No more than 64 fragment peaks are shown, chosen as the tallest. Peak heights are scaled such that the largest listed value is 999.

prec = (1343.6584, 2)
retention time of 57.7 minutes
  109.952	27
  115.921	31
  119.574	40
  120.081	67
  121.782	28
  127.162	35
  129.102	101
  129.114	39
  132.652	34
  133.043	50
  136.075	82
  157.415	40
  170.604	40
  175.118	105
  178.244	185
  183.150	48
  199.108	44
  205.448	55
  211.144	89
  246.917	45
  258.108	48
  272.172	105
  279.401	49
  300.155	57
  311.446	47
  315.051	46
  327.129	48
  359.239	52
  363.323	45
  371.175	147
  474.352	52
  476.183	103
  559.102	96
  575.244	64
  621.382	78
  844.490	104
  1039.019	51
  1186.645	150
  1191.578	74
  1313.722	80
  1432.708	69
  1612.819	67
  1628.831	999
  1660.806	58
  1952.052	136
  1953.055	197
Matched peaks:
* 175.118 = y1
* 359.239 = y3
* 1191.578 = y10
* 1432.708 = y13
* 1628.831 = y15
* 1952.052 = y18
* 476.183 = b5
* 575.244 = b6
* 371.175 = C[+57.0215]PL internal
* 129.114 = R immonium
* 133.043 = C(cam) immonium
* 1953.055 = y18 isotope
Assignment: MGATDVC[+57.0215]PLIPVAGITLEEC[+57.0215]AELAR (fairly confident, 90%)
Mods: carbamidomethylation on C7 and carbamidomethylation on C20
Mass error: -5.7 ppm
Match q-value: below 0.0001
Precursor neutral mass: 2685.302 Da
Residues the ladder does not order: M1-D5, P8-I10, P11-V12, A13-I15, T16-E22, L23-A24

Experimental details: Source species: Prevotella intermedia ATCC 25611 = DSM 20706. Digestion protease: trypsin. Data were collected on Orbitrap Fusion Lumos.